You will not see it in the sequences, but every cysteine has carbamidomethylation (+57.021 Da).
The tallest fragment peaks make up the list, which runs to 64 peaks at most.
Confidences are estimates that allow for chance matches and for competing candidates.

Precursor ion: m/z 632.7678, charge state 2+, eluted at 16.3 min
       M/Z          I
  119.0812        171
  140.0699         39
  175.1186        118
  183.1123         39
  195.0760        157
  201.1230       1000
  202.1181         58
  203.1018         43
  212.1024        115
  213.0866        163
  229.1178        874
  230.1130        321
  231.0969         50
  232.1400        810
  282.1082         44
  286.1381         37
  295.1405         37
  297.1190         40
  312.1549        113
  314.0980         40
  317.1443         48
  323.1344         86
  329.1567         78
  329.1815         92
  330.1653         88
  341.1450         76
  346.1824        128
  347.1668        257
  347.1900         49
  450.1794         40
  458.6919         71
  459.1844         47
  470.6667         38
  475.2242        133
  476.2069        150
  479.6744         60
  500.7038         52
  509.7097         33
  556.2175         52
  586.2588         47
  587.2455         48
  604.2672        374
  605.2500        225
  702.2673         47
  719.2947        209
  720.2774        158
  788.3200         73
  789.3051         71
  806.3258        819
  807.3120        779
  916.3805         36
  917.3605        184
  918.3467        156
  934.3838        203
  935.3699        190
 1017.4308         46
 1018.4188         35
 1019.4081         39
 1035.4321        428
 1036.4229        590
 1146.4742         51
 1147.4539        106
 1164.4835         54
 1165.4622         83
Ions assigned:
175.1186 → y1
232.1400 → y2
347.1668 → y3
476.2069 → y4
605.2500 → y5
720.2774 → y6
807.3120 → y7
935.3699 → y8
1036.4229 → y9
1165.4622 → y10
229.1178 → b2
330.1653 → b3
329.1567 → y3-H2O
459.1844 → y4-NH3
587.2455 → y5-H2O
702.2673 → y6-H2O
789.3051 → y7-H2O
917.3605 → y8-H2O
918.3467 → y8-NH3
509.7097 → y9-H2O^2
1147.4539 → y10-H2O
312.1549 → b3-H2O
201.1230 → a2
202.1181 → internal-TQ-CO
203.1018 → internal-ET-CO
212.1024 → internal-TQ-H2O
213.0866 → internal-ET-H2O
230.1130 → internal-TQ
231.0969 → internal-ET
317.1443 → internal-TQS
Best hit: VETQSDEEN[Deamidated]GR
Probability correct: 0.65
Next best: VETQ[Deamidated]SDEENGR (confidence 0.30)
From protein: DNA-binding protein Ikaros (IKZF1, Q13422); Observed mass: 1263.521 Da

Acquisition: Sample source (organism): Homo sapiens. Experimental condition: clinical group: histologically normal; time: adult; material: CD8+ T cells; extract: SDS-PAGE gel protein fractionation; method: gel fractionation, LTQ Orbitrap Elite; fraction: 12. enzyme=trypsin. Fragmentation by HCD.